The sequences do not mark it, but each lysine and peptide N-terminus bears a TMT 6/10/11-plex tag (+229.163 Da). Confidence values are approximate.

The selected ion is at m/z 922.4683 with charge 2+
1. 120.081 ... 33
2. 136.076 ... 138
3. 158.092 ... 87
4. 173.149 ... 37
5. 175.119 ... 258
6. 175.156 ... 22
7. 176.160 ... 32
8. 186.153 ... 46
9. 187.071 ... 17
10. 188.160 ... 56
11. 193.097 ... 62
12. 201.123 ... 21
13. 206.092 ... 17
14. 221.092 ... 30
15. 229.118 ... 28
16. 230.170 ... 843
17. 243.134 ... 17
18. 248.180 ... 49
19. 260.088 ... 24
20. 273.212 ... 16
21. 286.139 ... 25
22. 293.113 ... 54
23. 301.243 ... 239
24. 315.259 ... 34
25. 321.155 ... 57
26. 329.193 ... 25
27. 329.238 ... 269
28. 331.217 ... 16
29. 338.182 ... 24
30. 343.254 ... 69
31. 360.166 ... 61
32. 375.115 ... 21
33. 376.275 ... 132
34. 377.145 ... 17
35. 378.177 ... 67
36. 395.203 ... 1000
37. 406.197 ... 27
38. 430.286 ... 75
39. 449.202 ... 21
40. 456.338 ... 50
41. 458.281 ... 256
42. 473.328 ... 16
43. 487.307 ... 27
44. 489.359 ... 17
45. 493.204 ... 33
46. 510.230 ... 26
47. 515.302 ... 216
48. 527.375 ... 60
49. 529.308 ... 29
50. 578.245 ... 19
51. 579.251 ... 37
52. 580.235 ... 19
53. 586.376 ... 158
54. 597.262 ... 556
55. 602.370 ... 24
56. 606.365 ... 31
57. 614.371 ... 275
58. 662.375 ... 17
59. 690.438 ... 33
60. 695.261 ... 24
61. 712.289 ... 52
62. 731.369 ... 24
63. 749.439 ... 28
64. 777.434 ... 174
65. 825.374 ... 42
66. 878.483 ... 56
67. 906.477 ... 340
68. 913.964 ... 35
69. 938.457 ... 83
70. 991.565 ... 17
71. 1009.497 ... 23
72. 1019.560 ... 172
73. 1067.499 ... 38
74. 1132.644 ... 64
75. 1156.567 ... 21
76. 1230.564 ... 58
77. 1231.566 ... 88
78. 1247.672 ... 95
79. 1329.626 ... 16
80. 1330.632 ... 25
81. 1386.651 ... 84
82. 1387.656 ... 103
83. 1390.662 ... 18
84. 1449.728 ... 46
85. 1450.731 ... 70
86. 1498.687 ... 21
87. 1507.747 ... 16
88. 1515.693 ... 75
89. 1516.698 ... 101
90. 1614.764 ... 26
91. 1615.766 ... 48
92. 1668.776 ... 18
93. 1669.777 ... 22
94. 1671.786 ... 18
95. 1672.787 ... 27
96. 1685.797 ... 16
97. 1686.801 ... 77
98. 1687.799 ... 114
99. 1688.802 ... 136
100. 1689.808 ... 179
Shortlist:
1. VEGVYELIDSDGYR (0.99)
Monoisotopic mass: 1842.9202 Da
Explained intensity: 79%
Bond coverage: 13 of 13
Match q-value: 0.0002
Protein match: Cuticular protein 30B (Cpr30B, Q9VLB1)
Position in protein: 59-72
Species: Drosophila melanogaster
Neutral mass: 1842.922 Da
Labelled peaks: y1 at 175.119; y2 at 338.182; y3 at 395.203; y4 at 510.230; y5 at 597.262; y6 at 712.289; y7 at 825.374; y8 at 938.457; y9 at 1067.499; y10 at 1230.564; y11 at 1329.626; y12 at 1386.651; y13 at 1515.693; b1 at 329.238; b2 at 458.281; b3 at 515.302; b4 at 614.371; b5 at 777.434; b6 at 906.477; b7 at 1019.560; b8 at 1132.644; b9 at 1247.672; b11 at 1449.728; y1-NH3 at 158.092; y2-NH3 at 321.155; y3-NH3 at 378.177; y4-NH3 at 493.204; y5-H2O at 579.251; y5-NH3 at 580.235; y6-NH3 at 695.261; a1 at 301.243; a2 at 430.286; a3 at 487.307; a4 at 586.376; a5 at 749.439; a6 at 878.483; a7 at 991.565; int(EG) at 187.071; int(GY-CO) at 193.097; int(ID-CO) at 201.123; int(GY) at 221.092; int(ID) at 229.118; int(EL) at 243.134; int(SDG) at 260.088; int(EGV) at 286.139; int(YE) at 293.113; int(DSDG) at 375.115; int(YEL) at 406.197; int(EGVY) at 449.202; immonium Y at 136.076; tag ion at 230.170; y10 13C at 1231.566; y11 13C at 1330.632; y12 13C at 1387.656; b11 13C at 1450.731; y13 13C at 1516.698

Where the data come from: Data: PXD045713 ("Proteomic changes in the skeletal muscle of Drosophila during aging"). organism=Drosophila melanogaster. The sample: run type: fraction series; strain: w1118; material: thorax (skeletal muscle), male; mixed conditions: age 1 week and 8 weeks; fraction: 12. Proteolysis was carried out with trypsin. Peptides were fragmented with HCD and the spectra were recorded on Orbitrap Fusion.